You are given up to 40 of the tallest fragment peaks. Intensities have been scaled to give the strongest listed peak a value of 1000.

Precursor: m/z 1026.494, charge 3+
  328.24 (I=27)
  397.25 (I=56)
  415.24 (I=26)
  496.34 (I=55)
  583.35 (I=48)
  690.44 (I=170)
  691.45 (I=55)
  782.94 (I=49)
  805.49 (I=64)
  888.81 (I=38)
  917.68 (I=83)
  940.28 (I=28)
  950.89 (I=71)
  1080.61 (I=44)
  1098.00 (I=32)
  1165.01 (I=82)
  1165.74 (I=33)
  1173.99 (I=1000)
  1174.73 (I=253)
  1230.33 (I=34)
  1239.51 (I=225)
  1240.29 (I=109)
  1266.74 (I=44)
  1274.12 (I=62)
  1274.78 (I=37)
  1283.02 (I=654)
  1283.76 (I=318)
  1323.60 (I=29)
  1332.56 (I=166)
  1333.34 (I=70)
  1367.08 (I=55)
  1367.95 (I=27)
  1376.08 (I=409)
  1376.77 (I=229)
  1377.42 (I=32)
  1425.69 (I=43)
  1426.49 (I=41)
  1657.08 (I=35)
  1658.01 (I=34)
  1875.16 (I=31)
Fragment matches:
690.44,y6
805.49,y7 +D
1266.74,y11
1173.99,y20 2+
782.94,y20 3+
1239.51,y21 2+ +M
1283.02,y22 2+ +S
1332.56,y23 2+ +V
888.81,y23 3+
1376.08,y24 2+ +S
917.68,y24 3+
950.89,y25 3+ +V
328.24,b3 +(ac)-SVV
415.24,b4 +S
1230.33,y21-H2O 2+
397.25,b4-H2O
1165.01,y20-H2O 2+ or y20-NH3 2+
Interpretation: (ac)-SVVSVSMPEELLNRIDQFADDHGYTGR - highly likely
Modified residues: acetylation on the N-terminus
Molecular formula: C132H205N37O46S
Calculated mass: 3076.4560 Da
Explained intensity: 65%
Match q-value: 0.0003
Protein's organism: Haloferax volcanii
Residues whose order the peaks leave open: S1-V2, P8-D16, Q17-D20, H22-R27

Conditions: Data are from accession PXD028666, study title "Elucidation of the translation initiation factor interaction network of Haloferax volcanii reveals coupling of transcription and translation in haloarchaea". The sample was sourced from Haloferax volcanii. For digestion, trypsin was used. The spectra come from LTQ Orbitrap Velos, and fragmentation was by CID. Expect fragment mass errors of up to 0.5 m/z.